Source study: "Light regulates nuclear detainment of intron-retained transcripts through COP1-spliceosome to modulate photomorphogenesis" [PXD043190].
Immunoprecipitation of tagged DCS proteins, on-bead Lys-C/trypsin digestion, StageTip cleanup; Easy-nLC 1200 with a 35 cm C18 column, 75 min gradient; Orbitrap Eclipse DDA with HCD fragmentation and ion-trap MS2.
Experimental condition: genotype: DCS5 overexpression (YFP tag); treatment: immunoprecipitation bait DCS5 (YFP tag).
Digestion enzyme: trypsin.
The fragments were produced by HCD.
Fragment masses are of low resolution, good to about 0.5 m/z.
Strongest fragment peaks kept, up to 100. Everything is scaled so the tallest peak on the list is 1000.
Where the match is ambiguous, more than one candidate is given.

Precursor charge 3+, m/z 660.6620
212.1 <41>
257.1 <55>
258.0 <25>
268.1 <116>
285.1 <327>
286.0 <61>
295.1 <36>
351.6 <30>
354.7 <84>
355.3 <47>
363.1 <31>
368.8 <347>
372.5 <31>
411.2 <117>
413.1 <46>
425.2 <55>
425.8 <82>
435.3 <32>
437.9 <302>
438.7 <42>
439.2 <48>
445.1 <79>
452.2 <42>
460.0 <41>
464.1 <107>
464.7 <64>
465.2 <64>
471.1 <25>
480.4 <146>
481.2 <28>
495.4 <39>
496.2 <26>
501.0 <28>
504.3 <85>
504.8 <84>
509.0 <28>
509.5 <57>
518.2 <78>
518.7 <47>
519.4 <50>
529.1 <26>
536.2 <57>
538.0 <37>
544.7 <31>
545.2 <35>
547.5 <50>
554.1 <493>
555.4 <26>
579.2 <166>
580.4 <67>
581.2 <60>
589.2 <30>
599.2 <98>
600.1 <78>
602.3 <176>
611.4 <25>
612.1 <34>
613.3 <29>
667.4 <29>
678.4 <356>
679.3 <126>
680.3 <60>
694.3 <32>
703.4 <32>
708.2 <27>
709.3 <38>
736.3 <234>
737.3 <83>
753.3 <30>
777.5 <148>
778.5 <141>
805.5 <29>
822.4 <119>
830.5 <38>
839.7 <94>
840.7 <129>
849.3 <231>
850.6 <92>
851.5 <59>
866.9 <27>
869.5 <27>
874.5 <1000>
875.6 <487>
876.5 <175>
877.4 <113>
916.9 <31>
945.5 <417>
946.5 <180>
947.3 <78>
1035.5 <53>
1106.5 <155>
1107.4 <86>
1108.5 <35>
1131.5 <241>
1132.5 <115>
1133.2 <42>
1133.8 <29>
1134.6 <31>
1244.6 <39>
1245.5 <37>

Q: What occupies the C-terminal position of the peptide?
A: Arginine, written R.

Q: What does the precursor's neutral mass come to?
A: The neutral mass is 1978.964 Da, from (m/z − 1.00728) × 3.

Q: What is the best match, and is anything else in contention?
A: FHQDAHLWAPVVDTTSR 99%

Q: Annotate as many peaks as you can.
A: a2 = 257.1, b2-17 = 268.1, b2 = 285.1, y3 = 363.1, b6^2 = 368.8, b3 = 413.1, y8^2 = 437.9, b8^2 = 518.2, b9^2 = 554.1, y5 = 579.2, y5 M+1 = 580.4, b5 = 599.2, b10^2 = 602.3, y6 = 678.4, y6 M+1 = 679.3, b6 = 736.3, b6 M+1 = 737.3, y7 = 777.5, b7 = 849.3, y8 = 874.5, y8 M+1 = 875.6, y16^2 = 916.9, y9 = 945.5, y9 M+1 = 946.5, b8 = 1035.5, b9 = 1106.5, b9 M+1 = 1107.4, y10 = 1131.5, y10 M+1 = 1132.5, y11 = 1244.6, y11 M+1 = 1245.5

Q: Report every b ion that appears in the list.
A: b2, b3, b5, b6, b7, b8, b9 and b10.